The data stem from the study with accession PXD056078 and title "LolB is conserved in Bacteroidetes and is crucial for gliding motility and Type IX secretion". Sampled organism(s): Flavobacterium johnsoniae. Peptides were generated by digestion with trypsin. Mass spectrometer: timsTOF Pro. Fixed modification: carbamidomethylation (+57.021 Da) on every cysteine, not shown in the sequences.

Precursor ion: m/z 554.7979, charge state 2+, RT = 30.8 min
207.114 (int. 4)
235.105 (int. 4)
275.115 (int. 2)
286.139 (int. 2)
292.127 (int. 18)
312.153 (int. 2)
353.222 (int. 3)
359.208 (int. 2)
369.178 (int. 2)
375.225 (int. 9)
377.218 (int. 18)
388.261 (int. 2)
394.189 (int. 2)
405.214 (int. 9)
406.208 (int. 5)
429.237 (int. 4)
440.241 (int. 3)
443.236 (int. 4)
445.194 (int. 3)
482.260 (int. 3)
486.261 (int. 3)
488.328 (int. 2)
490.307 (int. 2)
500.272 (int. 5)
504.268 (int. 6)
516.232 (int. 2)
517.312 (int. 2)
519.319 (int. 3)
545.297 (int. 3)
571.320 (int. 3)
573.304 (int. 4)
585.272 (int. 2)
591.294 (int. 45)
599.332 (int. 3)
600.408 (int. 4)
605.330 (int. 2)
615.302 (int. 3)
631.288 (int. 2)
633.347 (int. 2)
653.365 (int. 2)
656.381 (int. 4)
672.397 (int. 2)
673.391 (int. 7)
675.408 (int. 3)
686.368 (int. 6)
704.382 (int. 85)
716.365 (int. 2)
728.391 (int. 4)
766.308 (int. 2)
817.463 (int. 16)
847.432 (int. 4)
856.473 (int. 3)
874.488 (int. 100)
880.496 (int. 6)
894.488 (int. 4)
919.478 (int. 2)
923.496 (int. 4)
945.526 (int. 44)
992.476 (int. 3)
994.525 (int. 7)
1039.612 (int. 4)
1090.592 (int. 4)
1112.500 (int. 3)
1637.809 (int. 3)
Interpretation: YAGIISEVEK
Est. probability: 99%
Not ruled out: none found
PTMs: none
Calculated mass: 1107.5812 Da
Intensity explained: 73%
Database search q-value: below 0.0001
Measured neutral mass: 1107.581 Da
Residues the ladder does not order: V8-K10
Annotated peaks: a2 = 207.11, b2 = 235.11, b3 = 292.13, y3 = 375.23, a4 = 377.22, b4 = 405.21, y8-NH3++ = 429.24, int(SEVE) = 445.19, y4-H2O = 486.26, y4 = 504.27, y5 = 591.29, b6 = 605.33, y6-H2O = 686.37, y6 = 704.38, b7-H2O = 716.37, y7 = 817.46, y8-H2O = 856.47, y8 = 874.49, y9 = 945.53